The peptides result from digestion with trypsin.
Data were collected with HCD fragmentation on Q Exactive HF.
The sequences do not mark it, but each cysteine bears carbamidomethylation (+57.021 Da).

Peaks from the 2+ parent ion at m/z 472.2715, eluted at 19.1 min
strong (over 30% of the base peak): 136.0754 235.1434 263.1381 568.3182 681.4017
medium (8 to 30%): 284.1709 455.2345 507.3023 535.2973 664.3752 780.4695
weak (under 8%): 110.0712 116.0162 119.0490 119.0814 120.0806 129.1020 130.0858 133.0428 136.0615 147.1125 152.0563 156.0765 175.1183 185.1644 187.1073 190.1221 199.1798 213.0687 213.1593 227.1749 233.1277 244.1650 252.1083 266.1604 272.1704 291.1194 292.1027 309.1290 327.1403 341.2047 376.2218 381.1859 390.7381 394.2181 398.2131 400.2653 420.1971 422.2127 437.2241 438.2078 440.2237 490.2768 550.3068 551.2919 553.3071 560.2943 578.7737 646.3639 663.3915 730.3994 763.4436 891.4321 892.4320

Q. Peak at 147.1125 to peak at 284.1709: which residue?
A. That is a gap of 137.0584, so it matches histidine (H) (residue mass 137.0589).

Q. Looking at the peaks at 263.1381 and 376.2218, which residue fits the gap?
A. Delta = 113.0837; match: leucine or isoleucine (L/I) (residue mass 113.0841).

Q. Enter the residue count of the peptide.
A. Number of residues: 8.

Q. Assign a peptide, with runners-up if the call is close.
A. YVLIGNHK (99%)

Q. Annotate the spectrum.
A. y1 (147.1125), y2 (284.1709), y3 (398.2131), y4 (455.2345), y5 (568.3182), y6 (681.4017), y6++ (341.2047), y7 (780.4695), y7++ (390.7381), b2 (263.1381), b3 (376.2218), y1-H2O (129.1020), y1-NH3 (130.0858), y2-H2O (266.1604), y3-NH3 (381.1859), y4-H2O (437.2241), y4-NH3 (438.2078), y5-NH3 (551.2919), y6-NH3 (664.3752), y7-NH3 (763.4436), a2 (235.1434), int VL-CO (185.1644), int LI-CO (199.1798), int VL (213.1593), int LI (227.1749), int NH (252.1083), int GNH (309.1290), int IGNH (422.2127), immonium H (110.0712), immonium Y (136.0754)

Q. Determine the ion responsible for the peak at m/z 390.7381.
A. Peak at m/z 390.7381, assigned y7++: the last 7 residues (VLIGNHK), charge 2+.